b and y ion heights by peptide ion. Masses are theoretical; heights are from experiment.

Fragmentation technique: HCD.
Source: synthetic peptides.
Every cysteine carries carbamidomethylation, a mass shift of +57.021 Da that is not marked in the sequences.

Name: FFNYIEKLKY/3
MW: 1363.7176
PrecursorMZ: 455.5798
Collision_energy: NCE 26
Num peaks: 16
182.081 13 y1
295.144 11 b2
310.176 6 y2
397.245 2 y6^2
409.187 6 b3
423.260 4 y3
478.776 8 y7^2
528.282 2 b8^2
535.798 72 y8^2
551.355 6 y4
572.250 6 b4
609.332 100 y9^2
680.398 19 y5
793.482 22 y6
956.545 12 y7
1070.588 2 y8

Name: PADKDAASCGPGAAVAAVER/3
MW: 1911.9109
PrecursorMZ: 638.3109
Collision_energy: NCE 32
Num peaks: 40
169.097 8 b2
175.119 14 y1
284.124 9 b3
304.162 4 y2
322.690 2 y6^2
378.680 2 b8^2
403.230 9 y3
412.219 6 b4
458.695 2 b9^2
470.764 43 y10^2
474.267 30 y4
487.206 7 b10^2
499.275 8 y11^2
527.246 6 b5
535.732 3 b11^2
545.304 99 y5
564.243 20 b12^2
579.290 2 y12^2
598.283 9 b6
599.761 17 b13^2
635.280 10 b14^2
644.373 77 y6
669.320 17 b7
684.814 1 b15^2
715.410 100 y7
720.333 2 b16^2
756.352 12 b8
786.447 35 y8
843.468 50 y9
872.918 3 y18^2
908.436 3 y19^2
916.383 12 b9
940.521 46 y10
973.404 28 b10
997.543 28 y11
1127.479 2 b12
1157.573 4 y12
1198.516 2 b13
1244.605 3 y13
1269.553 3 b14

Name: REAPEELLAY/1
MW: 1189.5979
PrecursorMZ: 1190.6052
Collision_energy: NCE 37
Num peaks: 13
182.081 4 y1
253.118 7 y2
286.151 70 b2
357.188 39 b3
454.241 10 b4
583.283 84 b5
608.329 5 y5
712.326 100 b6
825.410 23 b7
834.424 6 y7
905.461 5 y8
938.494 21 b8
1009.531 24 b9

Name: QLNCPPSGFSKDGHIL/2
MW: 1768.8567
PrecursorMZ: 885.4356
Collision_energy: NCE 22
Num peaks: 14
242.150 19 b2
356.193 17 b3
439.266 11 y4
516.224 39 b4
627.828 54 y12^2
707.843 14 y13^2
763.346 33 b14^2
764.864 28 y14^2
819.888 26 b15^2
973.510 13 y9
1157.595 30 y11
1254.648 100 y12
1331.605 14 b12
1414.678 15 y13

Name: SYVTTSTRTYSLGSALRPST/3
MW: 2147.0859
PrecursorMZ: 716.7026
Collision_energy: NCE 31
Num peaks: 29
120.066 4 y1
251.103 68 b2
304.150 8 y3
350.171 14 b3
366.206 1 y7^2
451.219 6 b4
460.251 5 y4
499.251 2 b9^2
573.336 14 y5
624.299 1 b11^2
639.298 4 b6
644.373 8 y6
704.881 2 y13^2
731.405 11 y7
755.405 7 y14^2
788.426 34 y8
798.921 23 y15^2
849.444 38 y16^2
896.447 2 b8
899.968 100 y17^2
922.979 7 b17^2
949.503 59 y18^2
988.542 8 y10
997.495 4 b9
1151.605 1 y11
1160.558 3 b10
1247.590 5 b11
1252.653 1 y12
1360.674 1 b12

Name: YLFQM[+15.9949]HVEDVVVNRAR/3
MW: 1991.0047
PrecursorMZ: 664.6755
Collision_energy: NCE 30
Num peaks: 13
175.119 12 y1
277.155 46 b2
407.256 38 y7^2
424.223 3 b3
529.291 10 y9^2
578.825 21 y10^2
647.355 59 y11^2
720.872 38 y12^2
784.902 45 y13^2
813.505 4 y7
858.436 100 y14^2
914.978 8 y15^2
1179.514 3 b9

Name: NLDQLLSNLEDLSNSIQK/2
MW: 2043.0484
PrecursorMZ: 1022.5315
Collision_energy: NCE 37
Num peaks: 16
147.113 16 y1
228.134 100 b2
275.171 24 y2
343.161 40 b3
388.255 16 y3
471.220 37 b4
475.287 34 y4
584.304 33 b5
589.330 25 y5
676.362 36 y6
789.446 31 y7
904.473 26 y8
1033.516 25 y9
1146.600 14 y10
1260.643 14 y11
1347.675 25 y12

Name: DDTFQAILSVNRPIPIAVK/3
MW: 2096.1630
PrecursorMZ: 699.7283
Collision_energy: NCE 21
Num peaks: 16
147.113 6 y1
231.061 15 b2
332.109 30 b3
479.177 8 b4
504.322 5 y9^2
597.372 25 y11^2
607.236 7 b5
653.914 43 y12^2
678.273 13 b6
710.456 43 y13^2
737.492 6 y7
745.974 93 y14^2
791.357 9 b7
810.004 100 y15^2
883.538 31 y16^2
934.062 20 y17^2

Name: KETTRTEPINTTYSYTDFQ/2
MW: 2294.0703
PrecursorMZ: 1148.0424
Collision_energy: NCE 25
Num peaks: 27
147.076 10 y1
294.145 16 y2
409.172 4 y3
460.240 1 b4
510.219 10 y4
673.283 9 y5
717.389 2 b6
760.315 11 y6
768.389 3 b13^2
811.905 6 b14^2
846.432 27 b7
893.436 12 b15^2
923.378 8 y7
943.960 21 b16^2
1001.474 100 b17^2
1019.474 2 y17^2
1024.426 4 y8
1056.568 12 b9
1075.008 75 b18^2
1083.995 8 y18^2
1125.474 5 y9
1170.611 7 b10
1239.516 3 y10
1271.659 5 b11
1372.707 5 b12
1449.653 3 y12
1535.770 4 b13

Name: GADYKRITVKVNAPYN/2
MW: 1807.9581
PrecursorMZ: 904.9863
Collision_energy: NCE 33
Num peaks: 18
133.061 8 y1
244.093 11 b3
296.124 25 y2
393.177 100 y3
464.214 20 y4
566.827 9 b10^2
673.383 11 b12^2
691.352 8 b6
708.902 36 b13^2
757.428 10 b14^2
783.444 9 y13^2
838.960 10 b15^2
1004.552 12 b9
1005.536 10 y9
1132.647 21 b10
1231.716 12 b11
1345.759 13 b12
1416.796 26 b13

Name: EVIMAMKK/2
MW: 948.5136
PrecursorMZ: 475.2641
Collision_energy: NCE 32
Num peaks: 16
147.113 14 y1
229.118 39 b2
239.146 1 y4^2
275.208 30 y2
304.667 6 y5^2
342.202 6 b3
361.209 16 y6^2
406.248 23 y3
410.743 3 y7^2
473.243 1 b4
477.285 71 y4
544.280 1 b5
608.326 100 y5
721.410 70 y6
803.415 2 b7
820.478 3 y7

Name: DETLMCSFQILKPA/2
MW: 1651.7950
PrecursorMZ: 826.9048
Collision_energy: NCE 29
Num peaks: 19
187.108 100 y2
245.077 15 b2
315.203 43 y3
346.124 27 b3
428.287 7 y4
459.209 14 b4
541.371 5 y5
590.249 6 b5
669.429 3 y6
750.280 4 b6
816.498 3 y7
837.312 2 b7
903.530 7 y8
984.380 3 b8
1063.560 16 y9
1112.439 7 b9
1194.601 17 y10
1225.523 11 b10
1307.685 3 y11